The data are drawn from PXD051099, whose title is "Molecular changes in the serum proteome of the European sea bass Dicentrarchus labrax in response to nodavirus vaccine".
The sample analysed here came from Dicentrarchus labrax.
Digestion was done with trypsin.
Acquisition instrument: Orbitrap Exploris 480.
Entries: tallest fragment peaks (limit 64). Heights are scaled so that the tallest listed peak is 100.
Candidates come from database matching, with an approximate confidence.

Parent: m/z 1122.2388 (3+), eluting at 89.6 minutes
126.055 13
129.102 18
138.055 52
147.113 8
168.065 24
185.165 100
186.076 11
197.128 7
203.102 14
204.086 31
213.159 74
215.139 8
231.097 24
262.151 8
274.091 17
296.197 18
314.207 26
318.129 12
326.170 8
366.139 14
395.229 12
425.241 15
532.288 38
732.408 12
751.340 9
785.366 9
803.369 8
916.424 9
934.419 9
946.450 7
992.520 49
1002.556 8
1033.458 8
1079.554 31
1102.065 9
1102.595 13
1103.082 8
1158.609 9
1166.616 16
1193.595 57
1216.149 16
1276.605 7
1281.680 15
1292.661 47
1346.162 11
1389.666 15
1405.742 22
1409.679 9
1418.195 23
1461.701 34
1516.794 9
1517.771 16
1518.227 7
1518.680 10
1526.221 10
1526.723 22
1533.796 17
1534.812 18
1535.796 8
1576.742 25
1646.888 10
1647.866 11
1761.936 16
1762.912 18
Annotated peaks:
a2: 185.165
b2: 213.159
y10: 1193.595
y8: 992.520
y11: 1292.661
y4: 532.288
y9: 1079.554
b3: 314.207
internal TE: 231.097
y12: 1405.742
y1-H2O: 129.102
y13 13C: 1534.812
b3-H2O: 296.197
y13: 1533.796
y15: 1761.936
y20^2: 1166.616
y21^2: 1216.149
b4-H2O: 425.241
y22^2: 1281.680
internal TE-CO: 203.102
y3: 395.229
y6: 732.408
internal TES: 318.129
y14: 1646.888
b8-H2O: 785.366
y13-NH3: 1516.794
b9: 934.419
internal LT: 215.139
y1: 147.113
b8: 803.369
internal LT-H2O: 197.128
ID: VLTESGSEMVEAELKDIQIVNSPYSIHFTK, probability 99%
Modified residues: none | Formula: C149H238N36O50S | Theoretical neutral mass: 3363.6908 Da | Mass error: +1.1 ppm | Intensity explained: 60% | Bonds covered: 17 of 29 | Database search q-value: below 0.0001 | From protein: Complement C3 (LOC127354389, A0A8C4HN87) | Residues: 331-360